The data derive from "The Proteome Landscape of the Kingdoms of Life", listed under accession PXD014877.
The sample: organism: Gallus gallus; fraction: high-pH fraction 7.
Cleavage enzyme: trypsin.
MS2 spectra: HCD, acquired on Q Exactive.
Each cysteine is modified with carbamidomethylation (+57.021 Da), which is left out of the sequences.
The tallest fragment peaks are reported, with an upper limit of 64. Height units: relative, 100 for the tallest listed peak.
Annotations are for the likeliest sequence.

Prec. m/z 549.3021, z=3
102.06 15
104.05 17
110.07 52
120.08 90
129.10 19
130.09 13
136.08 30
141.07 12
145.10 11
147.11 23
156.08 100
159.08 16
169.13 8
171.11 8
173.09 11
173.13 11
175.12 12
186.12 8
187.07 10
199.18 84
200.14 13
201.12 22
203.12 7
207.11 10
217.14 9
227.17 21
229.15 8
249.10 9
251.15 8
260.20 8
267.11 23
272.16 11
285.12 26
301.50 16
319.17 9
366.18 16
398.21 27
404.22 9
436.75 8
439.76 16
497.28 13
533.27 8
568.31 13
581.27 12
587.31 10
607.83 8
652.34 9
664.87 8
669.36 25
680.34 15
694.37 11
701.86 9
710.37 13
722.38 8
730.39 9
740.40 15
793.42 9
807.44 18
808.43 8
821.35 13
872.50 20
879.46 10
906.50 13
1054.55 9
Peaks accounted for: 156.08 -> y_1 +H, 285.12 -> y_2 +E, 398.21 -> y_3 +L, 497.28 -> y_4 +V, 568.31 -> y_5 +A, 669.36 -> y_6 +T, 740.40 -> y_7 +A, 1054.55 -> y_10 +TNV, 710.37 -> y_13^2+ +DLH, 227.17 -> b_2 +LI, 807.44 -> b_7, 404.22 -> b_7^2+, 267.11 -> y_2-H2O, 722.38 -> y_7-H2O, 587.31 -> y_11-H2O^2+, 701.86 -> y_13-NH3^2+, 199.18 -> a_2, 145.10 -> internal AT-CO, 171.11 -> internal VA, 173.09 -> internal AT, 251.15 -> internal LH, 272.16 -> internal VAT, 366.18 -> internal DLH, 102.06 -> imm(E), 110.07 -> imm(H)
Peptide call: LIDLHTNVATAVLEH
How sure: 0.99
Chemical formula: C73H120N20O23 | Calculated mass: 1644.8835 Da | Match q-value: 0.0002 | Precursor neutral mass: 1644.884 Da